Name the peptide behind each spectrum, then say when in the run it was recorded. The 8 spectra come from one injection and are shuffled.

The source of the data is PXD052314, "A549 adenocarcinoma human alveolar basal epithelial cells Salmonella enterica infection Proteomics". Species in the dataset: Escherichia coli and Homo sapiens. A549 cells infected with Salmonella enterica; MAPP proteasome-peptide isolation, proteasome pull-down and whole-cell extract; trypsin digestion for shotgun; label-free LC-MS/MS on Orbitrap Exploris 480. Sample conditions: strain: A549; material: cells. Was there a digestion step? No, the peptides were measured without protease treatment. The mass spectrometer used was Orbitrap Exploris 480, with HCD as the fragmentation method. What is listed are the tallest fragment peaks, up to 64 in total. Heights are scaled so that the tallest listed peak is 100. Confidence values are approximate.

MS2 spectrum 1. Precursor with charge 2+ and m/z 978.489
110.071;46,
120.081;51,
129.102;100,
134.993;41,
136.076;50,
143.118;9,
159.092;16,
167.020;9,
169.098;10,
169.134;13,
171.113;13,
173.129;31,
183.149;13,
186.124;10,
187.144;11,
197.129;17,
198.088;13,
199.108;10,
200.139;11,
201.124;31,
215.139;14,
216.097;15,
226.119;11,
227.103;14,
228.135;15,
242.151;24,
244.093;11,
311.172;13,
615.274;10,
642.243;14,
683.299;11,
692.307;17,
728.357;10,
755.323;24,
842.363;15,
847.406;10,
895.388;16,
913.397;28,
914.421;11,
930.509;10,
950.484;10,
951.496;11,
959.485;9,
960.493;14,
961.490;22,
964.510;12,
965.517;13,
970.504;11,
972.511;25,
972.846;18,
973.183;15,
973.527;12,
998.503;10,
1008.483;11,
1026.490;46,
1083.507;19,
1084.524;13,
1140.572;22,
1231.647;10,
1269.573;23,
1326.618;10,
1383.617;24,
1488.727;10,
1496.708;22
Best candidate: SGSSGHELSALGGEGGLQSLL
Conf.: high, 99%
Not ruled out: none
Interpreted peaks: 642.24 b7; 755.32 b8; 842.36 b9; 913.40 b10; 1026.49 b11; 1083.51 b12; 1269.57 b14; 1326.62 b15; 1383.62 b16; 692.31 b16++; 1496.71 b17; 895.39 b10-H2O; 1008.48 b11-H2O; 683.30 b16-H2O++; 847.41 b19-H2O++; 228.14 internal-LGG; 242.15 internal-ALG; 244.09 internal-GGE; 110.07 Imm-H
RT: 76.2 min

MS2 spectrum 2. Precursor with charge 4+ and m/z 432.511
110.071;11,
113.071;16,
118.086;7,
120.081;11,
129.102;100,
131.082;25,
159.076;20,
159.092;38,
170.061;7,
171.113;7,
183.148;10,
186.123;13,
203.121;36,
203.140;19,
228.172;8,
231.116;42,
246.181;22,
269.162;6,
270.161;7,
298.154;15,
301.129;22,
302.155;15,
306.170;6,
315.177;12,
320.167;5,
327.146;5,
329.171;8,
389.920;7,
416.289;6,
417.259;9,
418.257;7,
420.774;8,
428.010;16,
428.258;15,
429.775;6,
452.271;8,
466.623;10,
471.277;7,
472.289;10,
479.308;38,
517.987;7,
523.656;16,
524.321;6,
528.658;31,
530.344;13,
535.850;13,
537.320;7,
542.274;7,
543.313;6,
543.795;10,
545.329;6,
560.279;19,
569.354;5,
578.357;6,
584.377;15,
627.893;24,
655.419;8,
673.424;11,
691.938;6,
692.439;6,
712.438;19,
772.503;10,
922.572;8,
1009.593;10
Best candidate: GTWKSPLGKVKEAVKV
Conf.: high, 99%
Not ruled out: none
Interpreted peaks: 118.09 y1; 246.18 y2; 416.29 y4; 545.33 y5; 673.42 y6; 479.31 y9++; 535.85 y10++; 584.38 y11++; 389.92 y11+++; 627.89 y12++; 691.94 y13++; 523.66 y14+++; 418.26 y15++++; 159.08 b2; 560.28 b5; 329.17 b6++; 537.32 b15+++; 228.17 y2-H2O; 655.42 y6-H2O; 327.15 b3-H2O; 542.27 b5-H2O; 320.17 b6-H2O++; 131.08 a2; 428.01 prec-H2O++++; 428.26 prec-NH3++++; 159.09 Imm-W; 692.44 y13++ M+1
RT: 44.9 min

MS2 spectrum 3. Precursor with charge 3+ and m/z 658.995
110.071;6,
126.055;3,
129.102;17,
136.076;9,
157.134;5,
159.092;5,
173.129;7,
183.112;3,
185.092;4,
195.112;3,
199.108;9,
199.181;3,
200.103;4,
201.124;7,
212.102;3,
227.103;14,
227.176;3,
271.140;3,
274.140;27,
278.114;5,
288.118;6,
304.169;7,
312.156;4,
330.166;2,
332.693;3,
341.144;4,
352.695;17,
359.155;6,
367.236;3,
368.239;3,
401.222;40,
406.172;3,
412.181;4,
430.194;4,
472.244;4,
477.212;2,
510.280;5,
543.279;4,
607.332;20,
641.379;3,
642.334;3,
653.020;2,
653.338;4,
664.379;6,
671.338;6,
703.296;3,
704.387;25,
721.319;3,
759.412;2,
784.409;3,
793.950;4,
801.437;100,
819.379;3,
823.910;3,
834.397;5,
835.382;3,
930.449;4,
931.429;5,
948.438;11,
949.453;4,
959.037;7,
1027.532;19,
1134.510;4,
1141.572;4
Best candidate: ISEAAAQYNPEPPPPRTH
Conf.: high, 99%
Not ruled out: none
Interpreted peaks: 510.28 y4; 607.33 y5; 304.17 y5++; 704.39 y6; 352.70 y6++; 801.44 y7; 401.22 y7++; 1027.53 y9; 1141.57 y10; 201.12 b2; 330.17 b3; 472.24 b5; 543.28 b6; 671.34 b7; 834.40 b8; 948.44 b9; 784.41 y7-NH3; 183.11 b2-H2O; 312.16 b3-H2O; 173.13 a2; 195.11 internal-PP; 199.11 internal-PE-CO; 200.10 internal-AQ; 212.10 internal-NP; 227.10 internal-PE; 271.14 internal-AAQ; 278.11 internal-YN; 288.12 internal-SEA; 341.14 internal-NPE; 359.16 internal-SEAA; 406.17 internal-QYN; 477.21 internal-AQYN; 110.07 Imm-H; 136.08 Imm-Y
RT: 33.2 min

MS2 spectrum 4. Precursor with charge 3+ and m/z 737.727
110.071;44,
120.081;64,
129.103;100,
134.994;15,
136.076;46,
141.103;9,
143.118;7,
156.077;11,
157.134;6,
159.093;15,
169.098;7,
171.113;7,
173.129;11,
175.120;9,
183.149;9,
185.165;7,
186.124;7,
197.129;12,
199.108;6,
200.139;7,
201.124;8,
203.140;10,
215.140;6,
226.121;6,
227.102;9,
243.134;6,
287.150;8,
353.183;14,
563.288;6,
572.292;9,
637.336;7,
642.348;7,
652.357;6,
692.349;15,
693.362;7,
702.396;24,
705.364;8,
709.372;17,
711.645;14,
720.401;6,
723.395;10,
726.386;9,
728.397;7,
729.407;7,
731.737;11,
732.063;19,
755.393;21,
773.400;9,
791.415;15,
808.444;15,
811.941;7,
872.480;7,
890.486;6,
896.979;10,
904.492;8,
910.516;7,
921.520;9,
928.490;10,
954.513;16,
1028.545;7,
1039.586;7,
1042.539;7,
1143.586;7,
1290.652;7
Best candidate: FRDGLLPENTFIVGYARSR
Conf.: high, 99%
Not ruled out: none
Interpreted peaks: 175.12 y1; 652.36 y5; 709.37 y6; 808.44 y7; 921.52 y8; 642.35 y11++; 755.39 y13++; 811.94 y14++; 896.98 y16++; 954.51 y17++; 702.40 b6; 928.49 b8; 1042.54 b9; 1143.59 b10; 572.29 b10++; 1290.65 b11; 692.35 y6-NH3; 791.42 y7-NH3; 904.49 y8-NH3; 287.15 b2-NH3; 563.29 b10-H2O++; 693.36 b12-H2O++; 731.74 prec-H2O+++; 732.06 prec-NH3+++; 143.12 internal-GL-CO; 171.11 internal-GL; 199.11 internal-PE-CO; 227.10 internal-PE; 120.08 Imm-F; 136.08 Imm-Y
RT: 65.5 min

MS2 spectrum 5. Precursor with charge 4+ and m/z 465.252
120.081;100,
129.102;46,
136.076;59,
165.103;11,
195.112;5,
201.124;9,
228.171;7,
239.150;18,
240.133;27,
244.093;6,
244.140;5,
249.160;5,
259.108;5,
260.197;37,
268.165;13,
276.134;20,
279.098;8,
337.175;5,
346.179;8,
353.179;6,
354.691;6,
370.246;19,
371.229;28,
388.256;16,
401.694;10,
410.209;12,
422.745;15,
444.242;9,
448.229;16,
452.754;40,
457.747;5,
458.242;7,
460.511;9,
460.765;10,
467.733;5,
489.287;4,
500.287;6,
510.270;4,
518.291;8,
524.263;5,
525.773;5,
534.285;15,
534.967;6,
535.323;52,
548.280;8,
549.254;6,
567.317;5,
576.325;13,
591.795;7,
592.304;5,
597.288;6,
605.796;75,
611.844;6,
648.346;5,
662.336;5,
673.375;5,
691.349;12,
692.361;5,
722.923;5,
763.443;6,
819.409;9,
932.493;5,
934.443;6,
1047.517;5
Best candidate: SRGFKDQIYDIFQKL
Conf.: high, 99%
Not ruled out: none
Interpreted peaks: 260.20 y2; 388.26 y3; 535.32 y4; 268.17 y4++; 244.14 b2; 448.23 b4; 576.33 b5; 691.35 b6; 346.18 b6++; 819.41 b7; 410.21 b7++; 932.49 b8; 548.28 b9++; 605.80 b10++; 662.34 b11++; 370.25 y3-H2O; 371.23 y3-NH3; 337.18 b6-H2O++; 401.69 b7-NH3++; 457.75 b8-H2O++; 458.24 b8-NH3++; 597.29 b10-NH3++; 244.09 internal-DQ; 276.13 internal-FQ; 279.10 internal-YD; 120.08 Imm-F; 136.08 Imm-Y
RT: 77.8 min

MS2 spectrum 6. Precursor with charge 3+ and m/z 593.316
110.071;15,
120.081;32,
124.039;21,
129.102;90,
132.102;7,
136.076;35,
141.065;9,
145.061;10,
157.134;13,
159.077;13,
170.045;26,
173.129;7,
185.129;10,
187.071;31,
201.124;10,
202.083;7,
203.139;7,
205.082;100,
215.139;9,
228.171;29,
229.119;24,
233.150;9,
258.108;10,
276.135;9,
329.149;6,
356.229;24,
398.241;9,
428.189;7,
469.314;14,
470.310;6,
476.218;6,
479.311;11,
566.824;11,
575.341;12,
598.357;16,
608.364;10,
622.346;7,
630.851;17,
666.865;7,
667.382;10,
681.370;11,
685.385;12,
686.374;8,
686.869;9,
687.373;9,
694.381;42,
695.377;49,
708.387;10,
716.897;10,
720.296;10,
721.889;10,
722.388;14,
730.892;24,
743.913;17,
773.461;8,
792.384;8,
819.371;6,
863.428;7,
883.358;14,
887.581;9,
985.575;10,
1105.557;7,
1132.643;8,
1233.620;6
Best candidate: VKQIESKTAFQEALDA
Conf.: high, 99%
Not ruled out: none
Interpreted peaks: 205.08 y2; 228.17 b2; 356.23 b3; 469.31 b4; 598.36 b5; 685.39 b6; 985.58 b9; 1132.64 b10; 566.82 b10++; 630.85 b11++; 695.38 b12++; 730.89 b13++; 187.07 y2-H2O; 667.38 b6-H2O; 398.24 b7-H2O++; 686.37 b12-H2O++; 721.89 b13-H2O++; 157.13 internal-AL-CO; 185.13 internal-AL; 201.12 internal-LD-CO; 229.12 internal-LD; 258.11 internal-QE; 276.14 internal-FQ; 476.22 internal-AFQE; 120.08 Imm-F; 722.39 b13-H2O++ M+1
RT: 48.3 min

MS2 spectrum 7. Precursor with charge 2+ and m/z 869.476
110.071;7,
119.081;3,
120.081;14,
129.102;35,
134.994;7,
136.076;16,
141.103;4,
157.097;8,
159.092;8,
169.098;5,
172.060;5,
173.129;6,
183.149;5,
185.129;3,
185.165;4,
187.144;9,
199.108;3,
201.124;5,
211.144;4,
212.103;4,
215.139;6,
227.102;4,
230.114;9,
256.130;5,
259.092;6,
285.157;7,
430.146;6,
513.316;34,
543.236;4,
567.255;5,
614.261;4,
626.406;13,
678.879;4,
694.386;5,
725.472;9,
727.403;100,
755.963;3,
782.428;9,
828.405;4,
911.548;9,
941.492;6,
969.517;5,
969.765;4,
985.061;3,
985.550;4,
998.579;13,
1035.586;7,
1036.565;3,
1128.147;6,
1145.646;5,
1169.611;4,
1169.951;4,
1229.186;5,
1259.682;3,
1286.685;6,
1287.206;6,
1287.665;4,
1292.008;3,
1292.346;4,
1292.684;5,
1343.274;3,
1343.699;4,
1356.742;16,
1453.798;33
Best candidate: GVQPPNFSWVLPGRLA
Conf.: high, 99%
Not ruled out: none
Interpreted peaks: 513.32 y5; 626.41 y6; 725.47 y7; 911.55 y8; 998.58 y9; 1145.65 y10; 1259.68 y11; 1356.74 y12; 678.88 y12++; 1453.80 y13; 727.40 y13++; 157.10 b2; 285.16 b3; 185.13 y2-H2O; 782.43 y14-H2O++; 129.10 a2; 183.15 internal-LP-CO; 211.14 internal-LP; 212.10 internal-PN; 120.08 Imm-F; 159.09 Imm-W
RT: 87.6 min

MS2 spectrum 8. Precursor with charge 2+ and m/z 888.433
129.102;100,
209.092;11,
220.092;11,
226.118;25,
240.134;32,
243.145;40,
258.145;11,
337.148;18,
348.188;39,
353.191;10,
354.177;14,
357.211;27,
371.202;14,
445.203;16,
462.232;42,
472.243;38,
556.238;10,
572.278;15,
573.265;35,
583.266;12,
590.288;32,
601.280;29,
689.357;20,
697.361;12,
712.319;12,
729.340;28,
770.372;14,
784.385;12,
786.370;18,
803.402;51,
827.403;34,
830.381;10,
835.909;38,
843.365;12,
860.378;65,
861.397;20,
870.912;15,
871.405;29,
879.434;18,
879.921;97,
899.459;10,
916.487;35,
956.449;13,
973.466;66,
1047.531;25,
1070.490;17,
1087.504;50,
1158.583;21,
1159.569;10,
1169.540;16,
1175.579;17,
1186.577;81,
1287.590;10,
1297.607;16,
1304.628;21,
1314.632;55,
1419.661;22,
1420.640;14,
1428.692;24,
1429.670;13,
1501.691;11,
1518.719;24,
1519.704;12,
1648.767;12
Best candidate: KEVDEQMLNVQNKNS
Conf.: high, 99%
Not ruled out: none
Interpreted peaks: 220.09 y2; 348.19 y3; 462.23 y4; 590.29 y5; 689.36 y6; 803.40 y7; 916.49 y8; 1047.53 y9; 1175.58 y10; 1304.63 y11; 1419.66 y12; 1518.72 y13; 258.15 b2; 357.21 b3; 472.24 b4; 601.28 b5; 729.34 b6; 860.38 b7; 973.47 b8; 1087.50 b9; 1186.58 b10; 1314.63 b11; 1428.69 b12; 835.91 b14++; 445.20 y4-NH3; 572.28 y5-H2O; 573.27 y5-NH3; 786.37 y7-NH3; 899.46 y8-NH3; 1287.59 y11-NH3; 1501.69 y13-NH3; 240.13 b2-H2O; 583.27 b5-H2O; 712.32 b6-NH3; 843.37 b7-NH3; 956.45 b8-NH3; 1070.49 b9-NH3; 1169.54 b10-NH3; 1297.61 b11-NH3; 770.37 b13-NH3++; 827.40 b14-NH3++; 1158.58 a10; 879.43 prec-H2O++; 879.92 prec-NH3++; 243.15 internal-NK; 371.20 internal-QNK
RT: 31.8 min